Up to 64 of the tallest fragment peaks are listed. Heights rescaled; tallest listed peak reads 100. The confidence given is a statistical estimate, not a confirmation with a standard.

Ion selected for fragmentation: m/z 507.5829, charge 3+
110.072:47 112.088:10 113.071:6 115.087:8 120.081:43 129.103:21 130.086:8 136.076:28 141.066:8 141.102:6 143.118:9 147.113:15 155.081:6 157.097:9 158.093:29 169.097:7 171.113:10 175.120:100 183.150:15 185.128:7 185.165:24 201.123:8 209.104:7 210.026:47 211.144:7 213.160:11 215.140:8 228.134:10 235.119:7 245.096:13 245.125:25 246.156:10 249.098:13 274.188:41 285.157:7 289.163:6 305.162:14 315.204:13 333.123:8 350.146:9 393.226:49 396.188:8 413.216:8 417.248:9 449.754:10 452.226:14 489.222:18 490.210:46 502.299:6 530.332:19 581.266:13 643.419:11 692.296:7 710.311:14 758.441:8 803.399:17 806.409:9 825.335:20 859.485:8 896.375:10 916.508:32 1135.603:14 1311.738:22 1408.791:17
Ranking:
1. NAVGAVLADEEYNR: 99%
Formula: C64H101N19O24; Calculated monoisotopic mass: 1519.7267 Da; Matched intensity: 26%; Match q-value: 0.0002; Protein match: Preprotein translocase subunit YajC (SRIMR7_34230, A0ABY3ZA70); Residues: 76-89
Matched peaks:
- 175.120: y1
- 289.163: y2
- 452.226: y3
- 581.266: y4
- 710.311: y5
- 825.335: y6
- 896.375: y7
- 285.157: b3
- 413.216: b5
- 692.296: y5-H2O
- 396.188: b5-NH3
- 158.093: a2
- 228.134: int AVG
- 112.088: imm. R-NH3
- 136.076: imm. Y

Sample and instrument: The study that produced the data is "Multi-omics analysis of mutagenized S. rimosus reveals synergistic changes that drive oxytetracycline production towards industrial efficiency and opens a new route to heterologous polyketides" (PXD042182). The analysed material came from Streptomyces rimosus subsp. rimosus. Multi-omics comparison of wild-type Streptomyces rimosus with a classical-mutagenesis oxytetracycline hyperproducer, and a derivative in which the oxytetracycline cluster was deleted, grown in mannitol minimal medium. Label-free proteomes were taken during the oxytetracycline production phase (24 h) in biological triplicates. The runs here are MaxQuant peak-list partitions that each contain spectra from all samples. Experimental condition: material: cells. The sample was digested using trypsin. Spectrometer: Q Exactive HF. Peaks come from MaxQuant's processed lists, in which most multiply charged fragments are given as 1+.